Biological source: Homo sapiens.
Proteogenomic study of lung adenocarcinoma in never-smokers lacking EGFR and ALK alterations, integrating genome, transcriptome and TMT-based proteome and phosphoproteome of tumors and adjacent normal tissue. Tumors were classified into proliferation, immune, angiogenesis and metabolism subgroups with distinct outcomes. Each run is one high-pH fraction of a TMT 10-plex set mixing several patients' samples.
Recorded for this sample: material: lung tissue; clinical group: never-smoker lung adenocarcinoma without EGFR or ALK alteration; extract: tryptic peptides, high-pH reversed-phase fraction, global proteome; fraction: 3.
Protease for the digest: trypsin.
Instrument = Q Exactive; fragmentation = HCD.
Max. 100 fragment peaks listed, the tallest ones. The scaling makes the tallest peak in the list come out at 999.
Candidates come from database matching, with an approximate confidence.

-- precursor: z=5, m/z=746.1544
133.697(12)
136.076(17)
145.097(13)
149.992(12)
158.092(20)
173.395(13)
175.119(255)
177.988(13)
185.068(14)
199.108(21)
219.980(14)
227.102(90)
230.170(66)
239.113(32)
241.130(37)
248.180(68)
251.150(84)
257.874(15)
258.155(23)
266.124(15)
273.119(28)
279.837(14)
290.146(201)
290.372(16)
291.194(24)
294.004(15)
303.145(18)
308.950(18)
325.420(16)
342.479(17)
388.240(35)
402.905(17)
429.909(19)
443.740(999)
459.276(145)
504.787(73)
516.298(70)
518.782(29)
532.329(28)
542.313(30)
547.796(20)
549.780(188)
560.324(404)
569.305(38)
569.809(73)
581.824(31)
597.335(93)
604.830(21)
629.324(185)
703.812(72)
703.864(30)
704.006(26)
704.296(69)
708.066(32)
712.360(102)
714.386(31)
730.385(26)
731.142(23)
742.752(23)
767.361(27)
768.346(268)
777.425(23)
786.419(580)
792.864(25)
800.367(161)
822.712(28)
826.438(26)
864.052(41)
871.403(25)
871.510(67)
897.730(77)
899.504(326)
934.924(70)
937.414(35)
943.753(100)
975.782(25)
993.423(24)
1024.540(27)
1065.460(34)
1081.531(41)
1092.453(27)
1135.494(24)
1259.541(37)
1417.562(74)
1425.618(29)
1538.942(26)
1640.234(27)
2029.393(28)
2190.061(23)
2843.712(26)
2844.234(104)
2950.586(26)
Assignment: [TMT6plex]-GTATPELHTATDYRDGPDGNSNEPDTRPLEDR
Estimated probability: 0.99
Molecular formula: C151[13C]4H241N46[15N]O60 | Theoretical neutral mass: 3725.7356 Da | Precursor mass error: -0.0 ppm | Bond coverage: 16 of 31 | From protein: A-kinase anchor protein 13 (AKAP13, Q12802) | Observed mass: 3725.736 Da | Residues whose order the peaks leave open: G1-T2, P5-E6, T11-D12, Y13-D15, G16-D18, G19-E23, P24-D25, T26-R27, P28-E30
Assigned peaks:
- imm(Y), 136.076
- y1-NH3, 158.092
- y1, 175.119
- internal TP, 199.108
- internal PE, 227.102
- intact tag, 230.170
- internal HT, 239.113
- internal LH, 251.150
- internal TR, 258.155
- y2-NH3, 273.119
- y2, 290.146
- b2, 388.240
- y7++, 443.740
- b3, 459.276
- b8++, 518.782
- a4, 532.329
- b4-H2O, 542.313
- y9++, 549.780
- b4, 560.324
- b9++, 569.305
- b10++, 604.830
- y5, 629.324
- b12-H2O++, 703.864
- prec-NH3^5, 742.752
- y20+++, 768.346
- b6, 786.419
- y14++, 800.367
- y23+++, 864.052
- a7, 871.510
- y24+++, 897.730
- b7, 899.504
- y17++, 934.924
- y9-NH3, 1081.531